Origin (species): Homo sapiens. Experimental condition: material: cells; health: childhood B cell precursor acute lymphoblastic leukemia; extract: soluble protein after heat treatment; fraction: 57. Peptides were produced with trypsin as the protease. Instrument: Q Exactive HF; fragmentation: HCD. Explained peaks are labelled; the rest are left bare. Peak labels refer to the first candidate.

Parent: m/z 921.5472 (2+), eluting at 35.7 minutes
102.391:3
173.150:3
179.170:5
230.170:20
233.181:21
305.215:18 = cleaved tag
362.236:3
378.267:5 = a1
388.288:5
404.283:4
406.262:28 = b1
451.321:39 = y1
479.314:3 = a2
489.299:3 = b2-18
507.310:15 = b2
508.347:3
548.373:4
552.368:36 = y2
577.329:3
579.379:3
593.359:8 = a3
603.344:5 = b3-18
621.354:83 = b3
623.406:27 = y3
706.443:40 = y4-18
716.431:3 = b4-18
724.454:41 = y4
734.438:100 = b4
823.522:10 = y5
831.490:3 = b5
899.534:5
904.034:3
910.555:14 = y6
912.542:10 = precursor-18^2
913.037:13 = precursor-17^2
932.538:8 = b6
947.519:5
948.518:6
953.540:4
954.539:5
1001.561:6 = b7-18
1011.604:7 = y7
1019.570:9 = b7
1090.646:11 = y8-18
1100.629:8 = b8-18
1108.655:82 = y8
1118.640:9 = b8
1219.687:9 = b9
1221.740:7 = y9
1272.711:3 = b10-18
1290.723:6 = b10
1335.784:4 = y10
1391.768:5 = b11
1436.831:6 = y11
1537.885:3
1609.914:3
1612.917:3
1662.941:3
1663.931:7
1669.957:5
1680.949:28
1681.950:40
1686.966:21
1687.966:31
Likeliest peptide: (tmtpro)-TTNLPTSVTATK(tmtpro) (confidence 0.99)
Formula: C68[13C]14H142N16[15N]4O26
Share of listed intensity explained: 73%
Bonds covered: 11 of 11
Protein: Serine/threonine-protein phosphatase 4 regulatory subunit 3B (PPP4R3B, Q5MIZ7)
Location: 807-818
Observed mass: 1841.080 Da
Residues whose order the peaks leave open: none